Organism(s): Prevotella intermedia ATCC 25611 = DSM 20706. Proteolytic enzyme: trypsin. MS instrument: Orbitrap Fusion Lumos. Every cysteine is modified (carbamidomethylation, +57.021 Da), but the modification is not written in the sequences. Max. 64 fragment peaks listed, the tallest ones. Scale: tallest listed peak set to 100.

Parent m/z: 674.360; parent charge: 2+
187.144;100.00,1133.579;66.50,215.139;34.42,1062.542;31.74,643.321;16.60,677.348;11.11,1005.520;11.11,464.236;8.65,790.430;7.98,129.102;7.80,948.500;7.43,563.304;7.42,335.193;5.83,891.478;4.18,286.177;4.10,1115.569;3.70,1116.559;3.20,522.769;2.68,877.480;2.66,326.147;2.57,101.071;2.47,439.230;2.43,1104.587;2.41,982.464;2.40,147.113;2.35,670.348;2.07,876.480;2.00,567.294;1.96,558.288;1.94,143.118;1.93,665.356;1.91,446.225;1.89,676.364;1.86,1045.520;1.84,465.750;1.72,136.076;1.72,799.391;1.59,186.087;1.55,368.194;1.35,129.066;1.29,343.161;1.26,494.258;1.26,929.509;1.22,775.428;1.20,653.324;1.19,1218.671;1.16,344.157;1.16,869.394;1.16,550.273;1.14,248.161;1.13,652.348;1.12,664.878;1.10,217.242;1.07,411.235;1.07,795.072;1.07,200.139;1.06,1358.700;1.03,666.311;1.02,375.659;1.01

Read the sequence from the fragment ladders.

The precursor m/z of 674.360 at charge 2+ translates to a neutral mass of 1346.705 Da.

In the y series, reading runs from the C-terminus and begins at water plus a proton (19.018):
y1 147.113: +128.095 = K
y2 248.161: +101.048 = T
y3 335.193: +87.032 = S
y4 464.236: +129.043 = E
y5 563.304: +99.068 = V
y6 677.348: +114.044 = N
y7 790.430: +113.082 = L/I
y8 891.478: +101.048 = T
y9 948.500: +57.022 = G
y10 1005.520: +57.020 = G
y11 1062.542: +57.022 = G
y12 1133.579: +71.037 = A
Step from the final y ion to the whole peptide (MH+): 214.13 = a gap (could be L/I + T, in either order)

b-ion ladder, read starting at the N-terminus, from a single proton (1.007):
b2 215.139: +214.132 = a gap (could be L/I + T, in either order)
b3 286.177: +71.038 = A
b? 558.288: +272.111 = an unread stretch

Partial sequence: [214.132]AGGGTLNVESTK. L stands for leucine or isoleucine, which have the same mass.

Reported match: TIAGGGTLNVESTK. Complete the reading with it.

Gap 214.132 -> TI (214.132)
Calculated mass 1346.704 Da; observed 1346.705 Da.

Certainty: 99%
Peak labels:
- 187.144: a2+
- 1133.579: y12+
- 215.139: b2+
- 1062.542: y11+
- 677.348: y6+
- 1005.520: y10+
- 464.236: y4+
- 790.430: y7+
- 129.102: y1-H2O+
- 948.500: y9+
- 563.304: y5+
- 335.193: y3+
- 891.478: y8+
- 286.177: b3+
- 1115.569: y12-H2O+
- 1116.559: y12-NH3+
- 522.769: y11-H2O++
- 101.071: internal-AG-CO
- 439.230: b6-H2O+
- 147.113: y1+
- 567.294: y12++
- 558.288: b7+
- 665.356: prec-H2O++
- 446.225: y4-H2O+
- 1045.520: y11-NH3+
- 465.750: y9-H2O++
- 186.087: internal-AGG
- 129.066: internal-AG
- 343.161: internal-NVE
- 494.258: y10-H2O++
- 248.161: y2+